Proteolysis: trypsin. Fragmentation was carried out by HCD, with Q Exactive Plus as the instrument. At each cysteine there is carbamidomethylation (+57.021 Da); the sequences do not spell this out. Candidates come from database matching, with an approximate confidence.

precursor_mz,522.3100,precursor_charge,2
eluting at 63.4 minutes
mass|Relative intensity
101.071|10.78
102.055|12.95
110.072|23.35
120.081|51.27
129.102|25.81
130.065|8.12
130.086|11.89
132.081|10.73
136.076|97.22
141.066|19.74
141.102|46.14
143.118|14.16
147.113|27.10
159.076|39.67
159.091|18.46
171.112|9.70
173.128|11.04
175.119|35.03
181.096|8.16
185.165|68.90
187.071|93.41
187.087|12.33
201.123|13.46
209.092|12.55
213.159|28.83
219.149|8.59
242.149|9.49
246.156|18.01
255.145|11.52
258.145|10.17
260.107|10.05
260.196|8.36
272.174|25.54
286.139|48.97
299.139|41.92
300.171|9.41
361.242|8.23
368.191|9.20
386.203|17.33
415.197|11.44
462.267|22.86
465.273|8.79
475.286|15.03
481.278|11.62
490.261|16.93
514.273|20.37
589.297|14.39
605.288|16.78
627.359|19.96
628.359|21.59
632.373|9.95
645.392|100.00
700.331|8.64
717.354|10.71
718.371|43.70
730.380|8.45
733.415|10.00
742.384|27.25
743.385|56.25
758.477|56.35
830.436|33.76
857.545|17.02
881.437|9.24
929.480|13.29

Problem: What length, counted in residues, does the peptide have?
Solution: It contains 10 residues.

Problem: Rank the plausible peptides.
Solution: GEVIGINTLK
Assignment confidence: confident
Not ruled out: none

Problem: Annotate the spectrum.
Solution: 147.113 (y1); 260.196 (y2); 361.242 (y3); 475.286 (y4); 645.392 (y6); 758.477 (y7); 857.545 (y8); 187.071 (b2); 286.139 (b3); 129.102 (y1-H2O); 130.086 (y1-NH3); 159.076 (a2); 258.145 (a3); 386.203 (int. GINT); 102.055 (imm E)

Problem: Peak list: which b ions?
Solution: b2 and b3.

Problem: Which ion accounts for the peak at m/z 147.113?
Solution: m/z: 147.113 | Ion: y1 | Description: the last residue (K), charge 1+